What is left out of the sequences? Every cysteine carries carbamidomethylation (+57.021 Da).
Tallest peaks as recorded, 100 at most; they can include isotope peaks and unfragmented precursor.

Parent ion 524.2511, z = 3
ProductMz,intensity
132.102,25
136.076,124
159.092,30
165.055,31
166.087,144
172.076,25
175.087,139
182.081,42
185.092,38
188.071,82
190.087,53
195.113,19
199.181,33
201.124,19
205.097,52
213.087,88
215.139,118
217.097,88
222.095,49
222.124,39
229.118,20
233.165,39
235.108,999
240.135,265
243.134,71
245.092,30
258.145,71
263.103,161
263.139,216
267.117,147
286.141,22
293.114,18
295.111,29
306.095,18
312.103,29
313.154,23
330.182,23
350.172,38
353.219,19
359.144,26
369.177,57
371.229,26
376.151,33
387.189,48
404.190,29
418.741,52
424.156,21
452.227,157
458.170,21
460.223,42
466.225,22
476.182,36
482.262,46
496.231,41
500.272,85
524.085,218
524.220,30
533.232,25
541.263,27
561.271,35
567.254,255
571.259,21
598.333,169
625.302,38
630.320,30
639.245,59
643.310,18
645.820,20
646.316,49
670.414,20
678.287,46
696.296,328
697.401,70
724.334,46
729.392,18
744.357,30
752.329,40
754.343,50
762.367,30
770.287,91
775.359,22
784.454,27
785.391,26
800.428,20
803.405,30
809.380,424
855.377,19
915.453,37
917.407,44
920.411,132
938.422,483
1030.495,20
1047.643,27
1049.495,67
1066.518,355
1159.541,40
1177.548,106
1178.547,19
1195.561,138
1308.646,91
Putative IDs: {"DFIEKELEDRNY": 0.99}
Chemical formula: C69H103N17O25; Error: +0.2 ppm; Explained intensity: 60%; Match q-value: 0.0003; Protein: Isocitrate dehydrogenase [NAD] subunit, mitochondrial (idhg-1, Q20049)
Ion assignments: a2 (235.108) | y7 (938.422) | y6 (809.380) | y8 (1066.518) | y5 (696.296) | int EK-H2O (240.135) | y4 (567.254) | b2 (263.103) | y3 (452.227) | y9 (1195.561) | y7-H2O (920.411) | imm(Y) (136.076) | int IE-CO (215.139) | y9-H2O (1177.548) | y10 (1308.646) | int IEKE (500.272) | int IE (243.134) | int EK (258.145) | y8-NH3 (1049.495) | int EKE-H2O (369.177) | y10-NH3 2+ (646.316) | int EKE (387.189) | y5-H2O (678.287) | y1 (182.081) | b6-H2O (744.357) | b6 (762.367) | b2-H2O (245.092) | int IEK (371.229) | y10-H2O 2+ (645.820) | y9-H2O iso1 (1178.547) | int IEK-H2O (353.219)

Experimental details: Source species: Caenorhabditis elegans. Experimental condition: strain: syp-4::ha(ie29); gfp::cosa-1(meIs8); genotype: HA-tagged SYP-4, GFP-tagged COSA-1; material: meiotic nuclei from germline; time: young adult (48 hours after L1); medium: peptone-enriched nematode growth medium with E. coli OP50; treatment: bait: anti-HA antibody (SYP-4::HA); extract: anti-HA immunoprecipitation, in-gel digestion. The proteins had been digested by chymotrypsin.